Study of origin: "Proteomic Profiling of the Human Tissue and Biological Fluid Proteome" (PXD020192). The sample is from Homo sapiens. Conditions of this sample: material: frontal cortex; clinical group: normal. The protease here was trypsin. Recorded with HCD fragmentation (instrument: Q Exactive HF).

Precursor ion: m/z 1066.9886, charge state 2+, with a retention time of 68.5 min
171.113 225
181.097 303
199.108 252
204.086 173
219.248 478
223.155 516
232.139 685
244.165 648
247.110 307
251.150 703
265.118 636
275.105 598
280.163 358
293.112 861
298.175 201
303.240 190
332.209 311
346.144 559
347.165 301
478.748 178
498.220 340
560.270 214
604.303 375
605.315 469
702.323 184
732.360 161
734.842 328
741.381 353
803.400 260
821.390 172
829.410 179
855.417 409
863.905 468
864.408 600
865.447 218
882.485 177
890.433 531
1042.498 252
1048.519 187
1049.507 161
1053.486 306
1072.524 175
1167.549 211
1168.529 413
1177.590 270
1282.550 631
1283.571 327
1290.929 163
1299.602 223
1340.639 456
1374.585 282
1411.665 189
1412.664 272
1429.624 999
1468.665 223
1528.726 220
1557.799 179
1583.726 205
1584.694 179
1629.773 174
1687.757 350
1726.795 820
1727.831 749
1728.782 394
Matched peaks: 232.139 (y2); 265.118 (a2); 275.105 (b2-H2O); 280.163 (int. PTV-H2O); 293.112 (b2); 298.175 (int. PTV); 347.165 (y3); 560.270 (int. PTVFD); 604.303 (b5); 732.360 (y7); 803.400 (y8); 863.905 (y16²⁺); 864.408 (y16²⁺+i); 890.433 (y9); 1053.486 (y10); 1167.549 (y11); 1282.550 (y12); 1429.624 (y13); 1528.726 (y14); 1629.773 (y15); 1726.795 (y16)
Suggested sequence: EYIPTVFDNYSAQSAVDGR as its M+1 isotope
Certainty: 70%
Close rivals: something else, probability 30%